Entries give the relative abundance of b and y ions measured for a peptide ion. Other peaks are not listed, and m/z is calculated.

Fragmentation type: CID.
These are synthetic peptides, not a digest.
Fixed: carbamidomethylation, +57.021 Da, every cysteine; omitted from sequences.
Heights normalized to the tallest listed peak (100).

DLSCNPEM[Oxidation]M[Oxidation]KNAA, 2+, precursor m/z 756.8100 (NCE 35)
pic 229.118 / 2 <b2>,
pic 275.135 / 3 <y3>,
pic 316.150 / 4 <b3>,
pic 403.230 / 6 <y4>,
pic 462.202 / 2 <y8 2+>,
pic 476.181 / 2 <b4>,
pic 519.223 / 3 <y9 2+>,
pic 550.265 / 10 <y5>,
pic 590.224 / 19 <b5>,
pic 599.238 / 12 <y10 2+>,
pic 619.746 / 6 <b10 2+>,
pic 642.755 / 61 <y11 2+>,
pic 676.768 / 34 <b11 2+>,
pic 687.277 / 2 <b6>,
pic 697.301 / 20 <y6>,
pic 699.297 / 9 <y12 2+>,
pic 712.286 / 100 <b12 2+>,
pic 816.319 / 6 <b7>,
pic 826.343 / 2 <y7>,
pic 923.396 / 53 <y8>,
pic 963.355 / 9 <b8>,
pic 1037.439 / 19 <y9>,
pic 1110.390 / 7 <b9>,
pic 1197.470 / 3 <y10>,
pic 1238.485 / 6 <b10>,
pic 1284.502 / 2 <y11>

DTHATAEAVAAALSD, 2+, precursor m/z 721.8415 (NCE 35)
pic 221.077 / 1 <y2>,
pic 334.161 / 6 <y3>,
pic 354.141 / 2 <b3>,
pic 399.175 / 2 <b8 2+>,
pic 405.198 / 9 <y4>,
pic 425.178 / 2 <b4>,
pic 448.709 / 2 <b9 2+>,
pic 476.235 / 8 <y5>,
pic 484.228 / 8 <b10 2+>,
pic 519.746 / 19 <b11 2+>,
pic 526.226 / 6 <b5>,
pic 547.272 / 14 <y6>,
pic 555.265 / 58 <b12 2+>,
pic 597.263 / 6 <b6>,
pic 611.807 / 58 <b13 2+>,
pic 613.804 / 5 <y13 2+>,
pic 646.341 / 29 <y7>,
pic 655.323 / 100 <b14 2+>,
pic 664.328 / 46 <y14 2+>,
pic 726.305 / 1 <b7>,
pic 797.342 / 12 <b8>,
pic 846.420 / 2 <y9>,
pic 896.411 / 24 <b9>,
pic 917.457 / 4 <y10>,
pic 967.448 / 12 <b10>,
pic 1038.485 / 20 <b11>,
pic 1089.542 / 4 <y12>,
pic 1109.522 / 22 <b12>,
pic 1222.606 / 6 <b13>

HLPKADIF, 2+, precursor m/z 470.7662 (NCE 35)
pic 166.086 / 6 <y1>,
pic 251.150 / 78 <b2>,
pic 279.170 / 4 <y2>,
pic 331.685 / 9 <b6 2+>,
pic 388.227 / 48 <b7 2+>,
pic 547.335 / 2 <b5>,
pic 662.362 / 6 <b6>,
pic 690.382 / 100 <y6>,
pic 775.446 / 8 <b7>,
pic 803.466 / 8 <y7>

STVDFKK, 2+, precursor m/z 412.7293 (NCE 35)
pic 147.113 / 7 <y1>,
pic 189.087 / 27 <b2>,
pic 275.208 / 2 <y2>,
pic 288.155 / 1 <b3>,
pic 318.689 / 15 <y5 2+>,
pic 369.213 / 17 <y6 2+>,
pic 403.182 / 10 <b4>,
pic 422.276 / 24 <y3>,
pic 537.303 / 48 <y4>,
pic 550.251 / 5 <b5>,
pic 636.372 / 100 <y5>,
pic 678.346 / 3 <b6>,
pic 737.419 / 3 <y6>

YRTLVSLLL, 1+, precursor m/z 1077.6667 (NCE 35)
pic 320.172 / 3 <b2>,
pic 421.219 / 3 <b3>,
pic 534.303 / 7 <b4>,
pic 633.372 / 10 <b5>,
pic 657.455 / 2 <y6>,
pic 720.404 / 7 <b6>,
pic 758.502 / 2 <y7>,
pic 833.488 / 32 <b7>,
pic 914.603 / 2 <y8>,
pic 946.572 / 100 <b8>

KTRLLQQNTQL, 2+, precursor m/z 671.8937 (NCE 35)
pic 230.150 / 6 <b2>,
pic 260.160 / 3 <y2>,
pic 361.208 / 5 <y3>,
pic 386.251 / 4 <b3>,
pic 475.251 / 4 <y4>,
pic 491.793 / 3 <b8 2+>,
pic 499.335 / 7 <b4>,
pic 542.317 / 21 <b9 2+>,
pic 603.310 / 9 <y5>,
pic 606.346 / 100 <b10 2+>,
pic 607.846 / 7 <y10 2+>,
pic 612.419 / 28 <b5>,
pic 731.368 / 8 <y6>,
pic 740.478 / 28 <b6>,
pic 844.452 / 2 <y7>,
pic 868.536 / 22 <b7>,
pic 957.536 / 3 <y8>,
pic 982.579 / 22 <b8>,
pic 1083.627 / 16 <b9>,
pic 1113.637 / 3 <y9>,
pic 1214.685 / 24 <y10>